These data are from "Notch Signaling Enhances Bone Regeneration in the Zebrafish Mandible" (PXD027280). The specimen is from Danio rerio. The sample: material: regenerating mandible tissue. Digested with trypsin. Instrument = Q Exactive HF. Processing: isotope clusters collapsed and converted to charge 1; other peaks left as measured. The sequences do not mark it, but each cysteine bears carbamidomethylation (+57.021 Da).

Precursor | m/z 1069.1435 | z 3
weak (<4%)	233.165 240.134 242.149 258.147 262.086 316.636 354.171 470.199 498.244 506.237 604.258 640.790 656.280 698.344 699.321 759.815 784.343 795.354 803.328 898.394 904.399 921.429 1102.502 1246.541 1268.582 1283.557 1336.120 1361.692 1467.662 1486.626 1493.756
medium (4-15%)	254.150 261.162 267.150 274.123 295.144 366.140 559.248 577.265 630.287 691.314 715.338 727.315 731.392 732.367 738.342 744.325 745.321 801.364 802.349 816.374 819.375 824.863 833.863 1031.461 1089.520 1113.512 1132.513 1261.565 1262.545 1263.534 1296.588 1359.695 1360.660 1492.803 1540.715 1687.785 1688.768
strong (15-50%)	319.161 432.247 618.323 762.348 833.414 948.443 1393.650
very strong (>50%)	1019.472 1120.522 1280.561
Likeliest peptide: GTLSM(ox)ANAGPNTN(deam)GSQFFICTADTNWLDGK (prob. 70%); or GTLSM(ox)ANAGPN(deam)TNGSQFFICTADTNWLDGK (prob. 25%)
The site of the modification is ambiguous.
Protein's organism: Danio rerio
Precursor neutral mass: 3204.409 Da
Peaks accounted for, assuming the first:
  233.165 internal FI-CO
  254.150 b3-H2O
  261.162 internal FI
  262.086 internal CT
  267.150 internal FF-CO
  274.123 internal IC
  295.144 internal FF
  319.161 y3
  432.247 y4
  506.237 b5
  559.248 b6-H2O
  577.265 b6
  618.323 y5
  640.790 y11^2
  691.314 b7
  698.344 b8-CH4SO
  715.338 y6-NH3
  732.367 y6
  744.325 b8-H2O
  745.321 b8-NH3
  762.348 b8
  801.364 b9-H2O
  802.349 b9-NH3
  816.374 y7-NH3
  819.375 b9
  833.414 y7
  898.394 b10-H2O
  948.443 y8
  1019.472 y9
  1102.502 y10-H2O
  1113.512 b12-H2O
  1120.522 y10
  1246.541 b13
  1262.545 y11-H2O
  1263.534 y11-NH3
  1280.561 y11
  1393.650 y12
  1467.662 y27^2
  1540.715 y13
  1687.785 y14